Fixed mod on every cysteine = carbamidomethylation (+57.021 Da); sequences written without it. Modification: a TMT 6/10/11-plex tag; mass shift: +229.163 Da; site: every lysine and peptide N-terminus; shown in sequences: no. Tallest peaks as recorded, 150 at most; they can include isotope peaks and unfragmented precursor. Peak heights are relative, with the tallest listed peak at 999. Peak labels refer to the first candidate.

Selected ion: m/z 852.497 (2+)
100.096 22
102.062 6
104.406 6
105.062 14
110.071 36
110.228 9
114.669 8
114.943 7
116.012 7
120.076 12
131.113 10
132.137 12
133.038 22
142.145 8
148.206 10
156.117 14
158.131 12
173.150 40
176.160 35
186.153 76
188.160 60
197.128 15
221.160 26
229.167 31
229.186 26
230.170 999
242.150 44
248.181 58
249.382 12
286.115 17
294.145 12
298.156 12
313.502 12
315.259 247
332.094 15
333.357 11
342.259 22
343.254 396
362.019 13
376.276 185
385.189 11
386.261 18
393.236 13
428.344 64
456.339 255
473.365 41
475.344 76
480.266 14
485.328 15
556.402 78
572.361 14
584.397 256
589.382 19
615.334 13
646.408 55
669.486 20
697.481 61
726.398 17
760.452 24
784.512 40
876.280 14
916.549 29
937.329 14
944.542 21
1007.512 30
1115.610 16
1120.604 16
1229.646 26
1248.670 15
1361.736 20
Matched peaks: y1 = 376.276; y2 = 475.344; y3 = 589.382; y4 = 646.408; y5 = 760.452; y7 = 1007.512; y8 = 1120.604; y10 = 1361.736; b1 = 343.254; b2 = 456.339; b3 = 584.397; b4 = 697.481; b5 = 784.512; b6 = 944.542; b8 = 1115.610; b9 = 1229.646; y3-NH3 = 572.361; a1 = 315.259; a2 = 428.344; a3 = 556.402; a4 = 669.486; a6 = 916.549; int. LQ = 242.150; int. NGN = 286.115; cleaved tag = 230.170
Candidates: {"LLQLSCNGNVK": "99%"}
Share of listed intensity explained: 77%
Backbone bonds with an ion: 10 of 10
Taxon: Homo sapiens
Order taken from the database: none

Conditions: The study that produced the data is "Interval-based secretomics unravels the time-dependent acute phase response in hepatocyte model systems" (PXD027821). Sample source (organism): Homo sapiens. The sample: material: secretome (cell culture supernatant). The sample was digested using trypsin. Spectra from Q Exactive.